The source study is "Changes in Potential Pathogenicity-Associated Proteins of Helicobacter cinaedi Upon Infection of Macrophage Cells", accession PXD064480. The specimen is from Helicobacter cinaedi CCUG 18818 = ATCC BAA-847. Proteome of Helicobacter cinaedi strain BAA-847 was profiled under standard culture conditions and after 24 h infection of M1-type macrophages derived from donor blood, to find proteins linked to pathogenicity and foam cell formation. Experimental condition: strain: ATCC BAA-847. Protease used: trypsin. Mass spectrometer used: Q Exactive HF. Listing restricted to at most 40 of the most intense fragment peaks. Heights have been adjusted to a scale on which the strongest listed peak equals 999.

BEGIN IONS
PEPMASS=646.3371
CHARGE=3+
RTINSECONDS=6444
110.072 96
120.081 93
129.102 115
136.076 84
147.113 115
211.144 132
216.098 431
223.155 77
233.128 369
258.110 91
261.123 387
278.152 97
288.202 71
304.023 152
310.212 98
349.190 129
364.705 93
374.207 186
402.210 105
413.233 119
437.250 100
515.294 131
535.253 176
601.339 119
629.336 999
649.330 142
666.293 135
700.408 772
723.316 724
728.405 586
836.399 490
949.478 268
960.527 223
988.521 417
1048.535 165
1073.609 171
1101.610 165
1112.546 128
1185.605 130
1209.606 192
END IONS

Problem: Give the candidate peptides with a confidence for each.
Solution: RSGTLNVPYIIGMGEAMK (very strong)

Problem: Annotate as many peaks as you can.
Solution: 629.336 = b6; 700.408 = a7; 723.316 = y7; 728.405 = b7; 836.399 = y8; 988.521 = b9; 261.123 = y2-17; 949.478 = y9; 960.527 = a9; 1209.606 = y11; 374.207 = int PYI; 535.253 = y5; 1073.609 = a10; 1101.610 = b10; 666.293 = y6; 515.294 = b5; 349.190 = y3; 1112.546 = y10; 601.339 = a6; 413.233 = b8(2+); 147.113 = y1; 129.102 = y1-18; 402.210 = b4; 278.152 = y2; 364.705 = b7(2+); 258.110 = int GEA; 136.076 = immonium Y

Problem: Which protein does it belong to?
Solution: cysteine desulfurase (nifS, A0AAI8QG93), residues 237 to 254.

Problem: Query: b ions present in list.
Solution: b4, b5, b6, b7, b8, b9 and b10.

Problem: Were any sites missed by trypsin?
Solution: After R1; 1 in total.

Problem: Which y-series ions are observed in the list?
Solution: y1, y2, y3, y5, y6, y7, y8, y9, y10 and y11.